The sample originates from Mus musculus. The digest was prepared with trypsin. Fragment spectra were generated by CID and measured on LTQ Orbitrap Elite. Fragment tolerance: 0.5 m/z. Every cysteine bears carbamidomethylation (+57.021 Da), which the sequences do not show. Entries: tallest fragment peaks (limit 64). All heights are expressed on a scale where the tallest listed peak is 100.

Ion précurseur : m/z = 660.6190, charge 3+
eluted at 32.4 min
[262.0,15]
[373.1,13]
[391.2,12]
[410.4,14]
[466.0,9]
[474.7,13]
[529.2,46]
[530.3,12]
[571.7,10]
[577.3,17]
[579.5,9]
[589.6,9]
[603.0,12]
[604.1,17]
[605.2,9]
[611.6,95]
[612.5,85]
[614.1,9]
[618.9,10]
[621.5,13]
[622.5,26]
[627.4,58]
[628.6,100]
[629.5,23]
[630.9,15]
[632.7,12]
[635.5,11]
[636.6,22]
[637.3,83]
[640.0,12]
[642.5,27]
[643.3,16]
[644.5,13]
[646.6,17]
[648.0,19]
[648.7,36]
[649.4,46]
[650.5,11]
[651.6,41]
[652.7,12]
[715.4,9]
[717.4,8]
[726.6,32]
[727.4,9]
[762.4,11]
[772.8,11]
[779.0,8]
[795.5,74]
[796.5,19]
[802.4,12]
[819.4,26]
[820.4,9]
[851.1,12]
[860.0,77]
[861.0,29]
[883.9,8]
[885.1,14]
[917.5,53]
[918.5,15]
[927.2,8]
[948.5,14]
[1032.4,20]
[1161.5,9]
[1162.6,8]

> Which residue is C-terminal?
Lysine [K].

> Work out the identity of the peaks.
262.0 (y2), 391.2 (y3), 577.3 (y5), 762.4 (y7), 819.4 (y8), 410.4 (y8^2), 948.5 (y9), 474.7 (y9^2), 726.6 (y14^2), 883.9 (y17^2), 529.2 (b5), 715.4 (b7), 1032.4 (b10), 1161.5 (b11), 795.5 (b16^2), 860.0 (b17^2), 917.5 (b18^2), 851.1 (b17-H2O^2), 802.4 (b8 or y8-NH3), 530.3 (b5 isotope), 820.4 (y8 isotope), 1162.6 (b11 isotope)

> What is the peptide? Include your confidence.
GRAEDEGSTEEGGKADEDK
How sure: 0.99

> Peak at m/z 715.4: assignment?
m/z 715.4 corresponds to b7, i.e. the first 7 residues (GRAEDEG), charge 1+.

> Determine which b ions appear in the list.
b5, b7, b10, b11, b16, b17 and b18.